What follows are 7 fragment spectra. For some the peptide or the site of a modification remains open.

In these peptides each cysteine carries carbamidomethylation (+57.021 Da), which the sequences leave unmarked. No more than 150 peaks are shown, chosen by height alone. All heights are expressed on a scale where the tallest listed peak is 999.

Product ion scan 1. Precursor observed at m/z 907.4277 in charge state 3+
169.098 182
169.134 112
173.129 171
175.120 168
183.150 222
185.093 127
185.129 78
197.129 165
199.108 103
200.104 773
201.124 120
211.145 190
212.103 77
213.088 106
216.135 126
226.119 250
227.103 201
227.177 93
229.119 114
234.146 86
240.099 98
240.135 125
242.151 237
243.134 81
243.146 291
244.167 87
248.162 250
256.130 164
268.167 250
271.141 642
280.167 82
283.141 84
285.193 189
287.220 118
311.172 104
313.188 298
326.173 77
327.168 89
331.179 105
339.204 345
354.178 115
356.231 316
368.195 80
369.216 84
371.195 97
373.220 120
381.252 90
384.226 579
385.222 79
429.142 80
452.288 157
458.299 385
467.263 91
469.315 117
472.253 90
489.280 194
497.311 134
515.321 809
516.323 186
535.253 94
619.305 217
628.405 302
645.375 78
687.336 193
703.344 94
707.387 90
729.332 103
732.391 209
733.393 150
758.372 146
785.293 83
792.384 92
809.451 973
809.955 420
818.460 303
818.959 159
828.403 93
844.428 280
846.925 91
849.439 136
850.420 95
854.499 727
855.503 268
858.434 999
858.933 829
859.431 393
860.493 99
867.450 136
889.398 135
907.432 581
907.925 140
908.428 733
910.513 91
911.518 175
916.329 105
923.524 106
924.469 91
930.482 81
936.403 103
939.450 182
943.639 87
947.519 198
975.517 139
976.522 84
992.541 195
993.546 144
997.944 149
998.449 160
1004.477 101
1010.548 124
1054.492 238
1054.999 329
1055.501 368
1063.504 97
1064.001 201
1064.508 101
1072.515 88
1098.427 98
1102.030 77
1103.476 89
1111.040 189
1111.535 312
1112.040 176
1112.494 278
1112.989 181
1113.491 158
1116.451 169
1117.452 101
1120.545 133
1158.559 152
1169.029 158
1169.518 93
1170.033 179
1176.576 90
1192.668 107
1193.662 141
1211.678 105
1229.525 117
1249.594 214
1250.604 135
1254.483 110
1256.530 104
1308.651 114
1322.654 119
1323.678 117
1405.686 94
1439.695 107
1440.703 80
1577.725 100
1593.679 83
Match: AAGALLTEGEACHMSLSS(+79.97)PELGPLTK (0.85); else AAGALLTEGEACHMSLS(+79.97)SPELGPLTK (0.10)
Error: +0.5 ppm
Fragment matches (top candidate): 200.104 [b3], 242.151 [int. GAL], 243.146 [a4], 248.162 [y2], 268.167 [int. LGP], 271.141 [b4], 313.188 [int. AGAL], 356.231 [a5], 369.216 [int. GPLT], 381.252 [int. LGPL], 384.226 [b5], 429.142 [int. CHM], 458.299 [y4], 469.315 [a6], 497.311 [b6], 515.321 [y5], 516.323 [y5 iso1], 628.405 [y6], 854.499 [y8], 855.503 [y8 iso1], 907.432 [parent(3+)], 923.524 [y9-H3PO4], 1004.477 [y9-NH3], 1010.548 [y10-H3PO4], 1054.492 [b21-H3PO4(2+)], 1054.999 [b21-H3PO4(2+) iso1], 1055.501 [b21-H3PO4(2+) iso2], 1063.504 [y20-H3PO4(2+)], 1064.001 [y20-H3PO4(2+) iso1], 1064.508 [y20-H3PO4(2+) iso2], 1103.476 [b21(2+)], 1112.494 [y20(2+)], 1112.989 [y20(2+) iso1], 1113.491 [y20(2+) iso2], 1169.029 [y21(2+)], 1169.518 [y21(2+) iso1], 1170.033 [y21(2+) iso2], 1308.651 [y12], 1439.695 [y13], 1440.703 [y13 iso1]

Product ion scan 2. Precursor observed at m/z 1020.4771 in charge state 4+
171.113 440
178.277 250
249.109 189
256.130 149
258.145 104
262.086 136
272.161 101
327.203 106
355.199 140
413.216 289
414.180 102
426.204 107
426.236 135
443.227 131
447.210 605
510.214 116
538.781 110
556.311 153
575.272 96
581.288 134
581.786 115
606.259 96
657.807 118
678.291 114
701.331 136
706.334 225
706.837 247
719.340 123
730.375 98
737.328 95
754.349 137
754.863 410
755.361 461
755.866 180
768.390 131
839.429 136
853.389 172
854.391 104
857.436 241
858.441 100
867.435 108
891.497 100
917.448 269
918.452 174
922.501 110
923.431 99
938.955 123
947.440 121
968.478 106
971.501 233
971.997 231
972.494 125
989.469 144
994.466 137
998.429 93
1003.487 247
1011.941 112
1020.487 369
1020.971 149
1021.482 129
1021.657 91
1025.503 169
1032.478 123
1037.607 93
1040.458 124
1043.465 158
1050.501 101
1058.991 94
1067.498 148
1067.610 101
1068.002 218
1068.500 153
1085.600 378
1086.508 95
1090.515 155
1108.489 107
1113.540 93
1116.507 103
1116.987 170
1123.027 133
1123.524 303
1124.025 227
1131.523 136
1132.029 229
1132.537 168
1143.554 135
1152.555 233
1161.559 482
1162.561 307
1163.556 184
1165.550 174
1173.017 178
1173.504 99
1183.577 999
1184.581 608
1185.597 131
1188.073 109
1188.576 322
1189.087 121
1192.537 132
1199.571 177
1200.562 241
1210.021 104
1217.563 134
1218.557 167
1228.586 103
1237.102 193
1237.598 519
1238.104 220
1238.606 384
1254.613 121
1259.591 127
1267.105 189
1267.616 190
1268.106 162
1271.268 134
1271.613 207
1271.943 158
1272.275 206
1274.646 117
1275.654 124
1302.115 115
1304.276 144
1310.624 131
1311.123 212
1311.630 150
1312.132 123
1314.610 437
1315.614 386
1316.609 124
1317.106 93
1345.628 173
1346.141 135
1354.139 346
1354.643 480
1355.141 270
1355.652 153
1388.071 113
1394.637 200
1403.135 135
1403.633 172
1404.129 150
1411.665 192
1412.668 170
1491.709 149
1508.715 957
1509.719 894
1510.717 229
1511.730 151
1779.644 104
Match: AVTCSSIKENALSSGTLQEEQRT(+79.97)PPPGQDTQQFHEK (0.98)
Error: +1.3 ppm
Fragment matches: 171.113 [b2], 258.145 [y2-H2O], 262.086 [int. TC], 272.161 [b3], 413.216 [y3], 414.180 [b4-H2O], 443.227 [int. KENA], 581.288 [b11(2+)], 581.786 [b11(2+) iso1], 606.259 [b6], 657.807 [y11(2+)], 701.331 [b7-H2O], 706.334 [y12(2+)], 706.837 [y12(2+) iso1], 719.340 [b7], 754.863 [y13(2+)], 755.361 [y13(2+) iso1], 755.866 [y13(2+) iso2], 917.448 [y7], 918.452 [y7 iso1], 923.431 [y15(2+)], 1020.487 [parent(4+)], 1032.478 [y8], 1043.465 [y17-NH3(2+)], 1067.498 [y18-H3PO4(2+)], 1068.002 [y18-H3PO4(2+) iso1], 1068.500 [y18-H3PO4(2+) iso2], 1090.515 [b10], 1116.507 [y18(2+)], 1131.523 [y19-H3PO4(2+)], 1132.029 [y19-H3PO4(2+) iso1], 1132.537 [y19-H3PO4(2+) iso2], 1143.554 [b11-H2O], 1161.559 [b11], 1162.561 [b11 iso1], 1163.556 [b11 iso2], 1188.073 [y20-H3PO4(2+)], 1217.563 [y10], 1218.557 [y10 iso1], 1267.105 [y22-H3PO4(2+)], 1267.616 [y22-H3PO4(2+) iso1], 1268.106 [y22-H3PO4(2+) iso2], 1274.646 [b12], 1275.654 [b12 iso1], 1310.624 [y23-H3PO4(2+)], 1311.123 [y23-H3PO4(2+) iso1], 1311.630 [y23-H3PO4(2+) iso2], 1312.132 [y23-H3PO4(2+) iso3], 1314.610 [y11], 1315.614 [y11 iso1], 1316.609 [y11 iso2], 1354.139 [y24-H3PO4(2+)], 1354.643 [y24-H3PO4(2+) iso1], 1355.141 [y24-H3PO4(2+) iso2], 1355.652 [y24-H3PO4(2+) iso3], 1394.637 [y12-NH3], 1403.135 [y24(2+)], 1403.633 [y24(2+) iso1], 1404.129 [y24(2+) iso2], 1411.665 [y12], 1412.668 [y12 iso1], 1508.715 [y13], 1509.719 [y13 iso1], 1510.717 [y13 iso2], 1511.730 [y13 iso3]

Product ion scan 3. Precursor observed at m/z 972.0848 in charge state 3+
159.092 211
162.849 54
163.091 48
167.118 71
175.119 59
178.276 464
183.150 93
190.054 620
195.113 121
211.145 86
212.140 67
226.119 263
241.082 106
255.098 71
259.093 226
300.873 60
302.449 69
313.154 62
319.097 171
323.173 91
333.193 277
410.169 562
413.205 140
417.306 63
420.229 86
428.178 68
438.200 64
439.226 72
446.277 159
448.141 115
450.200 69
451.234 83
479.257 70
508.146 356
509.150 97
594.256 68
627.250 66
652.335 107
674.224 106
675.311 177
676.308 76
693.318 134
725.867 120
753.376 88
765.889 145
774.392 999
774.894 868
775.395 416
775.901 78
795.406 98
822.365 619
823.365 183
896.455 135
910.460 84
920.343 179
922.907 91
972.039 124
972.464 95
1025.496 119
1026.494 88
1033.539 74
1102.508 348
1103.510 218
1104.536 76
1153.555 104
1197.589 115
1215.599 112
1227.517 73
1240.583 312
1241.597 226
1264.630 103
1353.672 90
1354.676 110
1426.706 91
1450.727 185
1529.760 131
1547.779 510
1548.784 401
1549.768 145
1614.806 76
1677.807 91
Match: (+42.01)-M(+15.99)EEPQS(+79.97)DPSVEPPLSQETFSDLWK (0.55); else (+42.01)-M(+15.99)EEPQSDPS(+79.97)VEPPLSQETFSDLWK (0.45)
Fragment matches (top candidate): 159.092 [immonium W], 190.054 [b1], 255.098 [b2-CH4SO], 319.097 [b2], 333.193 [y2], 413.205 [int. PSVE], 446.277 [y3], 448.141 [b3], 508.146 [int. PQS(+79.97)D], 509.150 [int. PQS(+79.97)D iso1], 652.335 [int. PPLSQE], 725.867 [y12(2+)], 774.392 [y13(2+)], 774.894 [y13(2+) iso1], 775.395 [y13(2+) iso2], 775.901 [y13(2+) iso3], 795.406 [y6], 896.455 [y7], 1025.496 [y8], 1026.494 [y8 iso1], 1153.555 [y9], 1240.583 [y10], 1241.597 [y10 iso1], 1353.672 [y11], 1354.676 [y11 iso1], 1450.727 [y12], 1529.760 [y13-H2O], 1547.779 [y13], 1548.784 [y13 iso1], 1549.768 [y13 iso2]

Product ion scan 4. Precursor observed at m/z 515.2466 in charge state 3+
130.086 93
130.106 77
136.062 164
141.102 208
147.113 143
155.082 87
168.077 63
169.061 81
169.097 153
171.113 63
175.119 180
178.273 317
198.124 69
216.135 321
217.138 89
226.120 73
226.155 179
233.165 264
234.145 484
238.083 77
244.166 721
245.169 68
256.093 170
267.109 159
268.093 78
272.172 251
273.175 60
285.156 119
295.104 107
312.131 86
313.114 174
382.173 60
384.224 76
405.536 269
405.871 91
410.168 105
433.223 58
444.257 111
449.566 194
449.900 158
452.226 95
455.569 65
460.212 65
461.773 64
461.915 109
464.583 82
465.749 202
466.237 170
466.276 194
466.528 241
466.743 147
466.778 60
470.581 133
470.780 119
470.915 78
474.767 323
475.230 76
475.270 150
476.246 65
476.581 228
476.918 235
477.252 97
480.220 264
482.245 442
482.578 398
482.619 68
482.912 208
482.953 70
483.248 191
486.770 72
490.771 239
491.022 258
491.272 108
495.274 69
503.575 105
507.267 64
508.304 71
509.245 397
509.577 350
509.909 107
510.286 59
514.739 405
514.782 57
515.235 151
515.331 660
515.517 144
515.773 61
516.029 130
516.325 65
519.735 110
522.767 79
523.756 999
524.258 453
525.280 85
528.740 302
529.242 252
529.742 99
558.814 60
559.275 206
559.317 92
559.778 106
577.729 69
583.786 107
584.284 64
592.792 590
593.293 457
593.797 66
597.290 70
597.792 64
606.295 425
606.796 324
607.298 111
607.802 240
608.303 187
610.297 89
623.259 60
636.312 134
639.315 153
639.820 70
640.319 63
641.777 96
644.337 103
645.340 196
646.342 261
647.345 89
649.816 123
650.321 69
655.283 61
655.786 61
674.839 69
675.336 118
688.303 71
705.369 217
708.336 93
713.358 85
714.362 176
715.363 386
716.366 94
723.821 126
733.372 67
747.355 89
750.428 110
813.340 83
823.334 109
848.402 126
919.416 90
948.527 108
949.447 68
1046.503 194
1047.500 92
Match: QGSGPAPTTHKGT(+79.97)PK (0.99)
Error: -0.8 ppm
Fragment matches: 130.086 [y1-NH3], 147.113 [y1], 168.077 [b2-H2O], 169.061 [b2-NH3], 226.120 [int. GPA], 226.155 [y2-H2O], 244.166 [y2], 245.169 [y2 iso1], 256.093 [b3-NH3], 312.131 [b4-H2O], 313.114 [b4-NH3], 384.224 [y4-H3PO4], 410.168 [b5-NH3], 474.767 [y9-H3PO4(2+)], 475.230 [y8(2+)], 475.270 [y9-H3PO4(2+) iso1], 480.220 [b6-H2O], 509.245 [parent-H2O(3+)], 509.577 [parent-H2O(3+) iso1], 509.909 [parent-H2O(3+) iso2], 510.286 [y10-H3PO4(2+)], 522.767 [b11-H2O(2+)], 523.756 [y9(2+)], 524.258 [y9(2+) iso1], 558.814 [y11-H3PO4(2+)], 559.275 [y10(2+)], 559.778 [y10(2+) iso1], 610.297 [y5], 636.312 [y12(2+)], 641.777 [b13-H2O(2+)], 708.336 [y14(2+)], 747.355 [y6], 750.428 [y7-H3PO4], 848.402 [y7], 948.527 [y9-H3PO4], 949.447 [y8], 1046.503 [y9], 1047.500 [y9 iso1]

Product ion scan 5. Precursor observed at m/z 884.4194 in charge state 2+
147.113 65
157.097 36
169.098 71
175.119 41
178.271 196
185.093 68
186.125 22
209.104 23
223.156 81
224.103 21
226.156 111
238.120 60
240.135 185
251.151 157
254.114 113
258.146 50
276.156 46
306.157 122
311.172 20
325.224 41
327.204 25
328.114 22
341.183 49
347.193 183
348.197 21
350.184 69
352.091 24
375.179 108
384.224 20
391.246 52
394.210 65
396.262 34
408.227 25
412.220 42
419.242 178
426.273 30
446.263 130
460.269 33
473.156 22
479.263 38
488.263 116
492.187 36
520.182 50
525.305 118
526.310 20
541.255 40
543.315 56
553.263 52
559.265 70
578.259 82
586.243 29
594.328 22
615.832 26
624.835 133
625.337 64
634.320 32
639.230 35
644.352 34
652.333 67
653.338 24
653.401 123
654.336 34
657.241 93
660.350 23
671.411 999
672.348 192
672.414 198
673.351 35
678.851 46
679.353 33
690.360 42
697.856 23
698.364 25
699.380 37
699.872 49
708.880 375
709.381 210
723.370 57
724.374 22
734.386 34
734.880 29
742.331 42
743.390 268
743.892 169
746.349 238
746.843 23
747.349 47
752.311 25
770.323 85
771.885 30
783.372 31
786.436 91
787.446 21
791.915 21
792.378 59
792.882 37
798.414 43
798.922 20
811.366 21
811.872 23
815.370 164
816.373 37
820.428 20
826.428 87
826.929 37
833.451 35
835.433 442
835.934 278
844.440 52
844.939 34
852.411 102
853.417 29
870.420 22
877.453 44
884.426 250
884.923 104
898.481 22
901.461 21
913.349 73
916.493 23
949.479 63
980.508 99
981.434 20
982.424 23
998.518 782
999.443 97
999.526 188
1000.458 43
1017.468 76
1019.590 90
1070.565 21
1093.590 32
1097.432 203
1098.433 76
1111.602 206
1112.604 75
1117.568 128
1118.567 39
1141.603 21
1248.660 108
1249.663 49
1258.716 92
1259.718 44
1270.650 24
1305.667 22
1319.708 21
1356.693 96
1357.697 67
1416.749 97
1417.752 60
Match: SPS(+79.97)PAHLPDDPKVAEK (0.99)
Error: +0.1 ppm
Fragment matches: 147.113 [y1], 157.097 [a2], 169.098 [int. PA], 185.093 [b2], 209.104 [int. AH], 223.156 [int. HL-CO], 226.156 [int. PK], 251.151 [int. HL], 254.114 [b3-H3PO4], 258.146 [y2-H2O], 276.156 [y2], 306.157 [int. PAH], 325.224 [int. PKV], 328.114 [int. PDD], 341.183 [int. DPK], 347.193 [y3], 348.197 [y3 iso1], 352.091 [b3], 396.262 [int. PKVA], 419.242 [int. PAHL], 446.263 [y4], 473.156 [int. S(+79.97)PAH], 492.187 [a5], 520.182 [b5], 525.305 [int. PKVAE], 526.310 [int. PKVAE iso1], 553.263 [int. PDDPK], 559.265 [b6-H3PO4], 615.832 [y11-H2O(2+)], 624.835 [y11(2+)], 625.337 [y11(2+) iso1], 639.230 [b6-H2O], 652.333 [int. PDDPKV], 653.338 [int. PDDPKV iso1], 653.401 [y6-H2O], 657.241 [b6], 660.350 [y12(2+)], 671.411 [y6], 672.348 [b7-H3PO4], 672.414 [y6 iso1], 673.351 [b7-H3PO4 iso1], 697.856 [b14-H3PO4(2+)], 698.364 [b14-H3PO4(2+) iso1], 699.872 [y13-H2O(2+)], 708.880 [y13(2+)], 709.381 [y13(2+) iso1], 742.331 [a7], 743.390 [y14-H3PO4(2+)], 743.892 [y14-H3PO4(2+) iso1], 752.311 [b7-H2O], 770.323 [b7], 783.372 [y14-H2O(2+)], 786.436 [y7], 787.446 [y7 iso1], 791.915 [y15-H3PO4(2+)], 792.378 [y14(2+)], 792.882 [y14(2+) iso1], 811.366 [b15(2+)], 811.872 [b15(2+) iso1], 835.433 [parent-H3PO4(2+)], 835.934 [parent-H3PO4(2+) iso1], 884.426 [parent(2+)], 884.923 [parent(2+) iso1], 901.461 [y8], 980.508 [y9-H2O], 998.518 [y9], 999.526 [y9 iso1], 1093.590 [y10-H2O], 1097.432 [b10], 1098.433 [b10 iso1], 1111.602 [y10], 1112.604 [y10 iso1], 1248.660 [y11], 1249.663 [y11 iso1], 1319.708 [y12], 1416.749 [y13], 1417.752 [y13 iso1]

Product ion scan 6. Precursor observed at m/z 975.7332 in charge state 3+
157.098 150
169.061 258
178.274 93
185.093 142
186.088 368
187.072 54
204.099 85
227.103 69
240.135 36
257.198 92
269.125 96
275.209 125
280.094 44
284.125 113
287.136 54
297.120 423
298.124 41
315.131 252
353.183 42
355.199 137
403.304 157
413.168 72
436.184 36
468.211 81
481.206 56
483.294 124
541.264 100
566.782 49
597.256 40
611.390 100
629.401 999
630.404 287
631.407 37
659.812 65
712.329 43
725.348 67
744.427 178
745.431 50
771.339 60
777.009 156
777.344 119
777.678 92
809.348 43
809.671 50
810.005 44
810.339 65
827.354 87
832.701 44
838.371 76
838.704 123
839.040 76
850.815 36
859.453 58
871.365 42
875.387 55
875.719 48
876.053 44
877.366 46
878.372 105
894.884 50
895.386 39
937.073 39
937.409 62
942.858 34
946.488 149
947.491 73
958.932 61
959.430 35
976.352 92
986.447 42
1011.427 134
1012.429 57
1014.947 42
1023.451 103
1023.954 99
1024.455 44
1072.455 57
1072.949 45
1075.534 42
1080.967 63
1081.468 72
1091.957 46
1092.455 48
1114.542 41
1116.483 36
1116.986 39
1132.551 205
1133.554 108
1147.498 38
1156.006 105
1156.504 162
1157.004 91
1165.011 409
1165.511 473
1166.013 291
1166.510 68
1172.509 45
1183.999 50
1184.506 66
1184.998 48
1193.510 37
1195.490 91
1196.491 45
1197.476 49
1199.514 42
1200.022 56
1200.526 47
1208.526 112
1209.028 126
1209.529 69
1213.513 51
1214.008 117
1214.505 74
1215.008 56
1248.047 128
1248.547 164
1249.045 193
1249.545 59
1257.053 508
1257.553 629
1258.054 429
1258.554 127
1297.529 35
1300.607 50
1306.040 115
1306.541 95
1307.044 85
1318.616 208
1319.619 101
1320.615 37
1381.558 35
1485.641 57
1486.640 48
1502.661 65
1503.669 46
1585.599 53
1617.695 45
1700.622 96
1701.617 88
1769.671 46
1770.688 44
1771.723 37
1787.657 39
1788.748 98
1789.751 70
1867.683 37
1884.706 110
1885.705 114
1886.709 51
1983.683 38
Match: EGQPSPADEKGNDS(+79.97)DGEGESDDPEKKK (0.99)
Error: -1.9 ppm
Fragment matches: 157.098 [int. PS-CO], 169.061 [b2-H2O], 185.093 [int. PS], 186.088 [int. GQ], 187.072 [b2], 227.103 [int. PE], 257.198 [y2-H2O], 275.209 [y2], 284.125 [int. PAD], 287.136 [a3], 297.120 [b3-H2O], 298.124 [b3-H2O iso1], 315.131 [b3], 353.183 [int. PSPA], 355.199 [int. PEK], 403.304 [y3], 413.168 [int. PADE], 468.211 [int. PSPAD], 481.206 [b5-H2O], 483.294 [int. PEKK], 541.264 [int. PADEK], 566.782 [y10(2+)], 597.256 [b12-NH3(2+)], 611.390 [y5-H2O], 629.401 [y5], 630.404 [y5 iso1], 631.407 [y5 iso2], 659.812 [y12(2+)], 744.427 [y6], 745.431 [y6 iso1], 809.348 [y15-H3PO4(2+)], 859.453 [y7], 894.884 [y17-H3PO4(2+)], 895.386 [y17-H3PO4(2+) iso1], 946.488 [y8], 947.491 [y8 iso1], 958.932 [y18-H3PO4(2+)], 959.430 [y18-H3PO4(2+) iso1], 1023.451 [y19-H3PO4(2+)], 1023.954 [y19-H3PO4(2+) iso1], 1024.455 [y19-H3PO4(2+) iso2], 1075.534 [y9], 1080.967 [y20-H3PO4(2+)], 1081.468 [y20-H3PO4(2+) iso1], 1114.542 [y10-H2O], 1116.483 [y21-H3PO4(2+)], 1116.986 [y21-H3PO4(2+) iso1], 1132.551 [y10], 1133.554 [y10 iso1], 1165.011 [y22-H3PO4(2+)], 1165.511 [y22-H3PO4(2+) iso1], 1166.013 [y22-H3PO4(2+) iso2], 1166.510 [y22-H3PO4(2+) iso3], 1193.510 [b12-NH3], 1208.526 [y23-H3PO4(2+)], 1209.028 [y23-H3PO4(2+) iso1], 1209.529 [y23-H3PO4(2+) iso2], 1214.008 [y22(2+)], 1214.505 [y22(2+) iso1], 1215.008 [y22(2+) iso2], 1257.053 [y24-H3PO4(2+)], 1257.553 [y24-H3PO4(2+) iso1], 1258.054 [y24-H3PO4(2+) iso2], 1258.554 [y24-H3PO4(2+) iso3], 1297.529 [y24-NH3(2+)], 1300.607 [y12-H2O], 1306.040 [y24(2+)], 1306.541 [y24(2+) iso1], 1307.044 [y24(2+) iso2], 1318.616 [y12], 1319.619 [y12 iso1], 1320.615 [y12 iso2], 1502.661 [y14-H3PO4], 1503.669 [y14-H3PO4 iso1], 1617.695 [y15-H3PO4], 1788.748 [y17-H3PO4], 1789.751 [y17-H3PO4 iso1]

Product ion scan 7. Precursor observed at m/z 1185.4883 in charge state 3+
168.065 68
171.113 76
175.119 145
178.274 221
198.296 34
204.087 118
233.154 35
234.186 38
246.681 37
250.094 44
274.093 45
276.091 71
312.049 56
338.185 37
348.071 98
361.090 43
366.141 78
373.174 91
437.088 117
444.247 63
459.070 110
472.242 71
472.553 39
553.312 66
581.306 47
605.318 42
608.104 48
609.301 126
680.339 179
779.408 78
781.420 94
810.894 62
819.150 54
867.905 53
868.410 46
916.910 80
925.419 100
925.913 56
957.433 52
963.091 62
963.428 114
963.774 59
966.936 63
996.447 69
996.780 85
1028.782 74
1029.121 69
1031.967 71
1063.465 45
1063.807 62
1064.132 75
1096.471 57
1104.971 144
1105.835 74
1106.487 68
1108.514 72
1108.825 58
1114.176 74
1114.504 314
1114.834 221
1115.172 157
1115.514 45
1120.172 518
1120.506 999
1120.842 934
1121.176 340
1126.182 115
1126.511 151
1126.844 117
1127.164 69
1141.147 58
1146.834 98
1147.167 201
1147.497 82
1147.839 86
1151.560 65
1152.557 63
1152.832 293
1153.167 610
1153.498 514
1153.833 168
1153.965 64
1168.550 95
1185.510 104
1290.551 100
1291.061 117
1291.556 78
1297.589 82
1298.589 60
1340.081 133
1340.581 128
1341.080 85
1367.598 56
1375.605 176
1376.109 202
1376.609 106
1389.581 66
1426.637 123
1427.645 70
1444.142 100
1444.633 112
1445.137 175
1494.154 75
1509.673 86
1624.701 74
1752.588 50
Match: AVSDVHAVKEDRENS(+79.97)DDT(+79.97)EEEEEEVSYKR (0.99)
Error: +0.7 ppm
Fragment matches: 171.113 [b2], 175.119 [y1], 373.174 [b4], 444.247 [a5], 472.242 [b5], 553.312 [y4], 581.306 [a6], 609.301 [b6], 680.339 [b7], 779.408 [b8], 781.420 [y6], 867.905 [b16-H3PO4(2+)], 868.410 [b16-H3PO4(2+) iso1], 925.419 [b17-H3PO4(2+)], 925.913 [b17-H3PO4(2+) iso1], 1151.560 [b11], 1152.557 [b11 iso1], 1152.832 [parent-H3PO4(3+)], 1153.167 [parent-H3PO4(3+) iso1], 1153.498 [parent-H3PO4(3+) iso2], 1153.833 [parent-H3PO4(3+) iso3], 1168.550 [y9], 1297.589 [y10], 1298.589 [y10 iso1], 1426.637 [y11], 1427.645 [y11 iso1], 1509.673 [y12-H3PO4], 1624.701 [y13-H3PO4]

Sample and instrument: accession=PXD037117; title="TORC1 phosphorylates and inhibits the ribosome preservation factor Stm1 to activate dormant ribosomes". Species listed for the study: Saccharomyces cerevisiae and Homo sapiens. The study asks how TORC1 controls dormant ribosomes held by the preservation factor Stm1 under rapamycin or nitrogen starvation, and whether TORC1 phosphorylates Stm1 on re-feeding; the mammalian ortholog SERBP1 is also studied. Run on Orbitrap Fusion Lumos.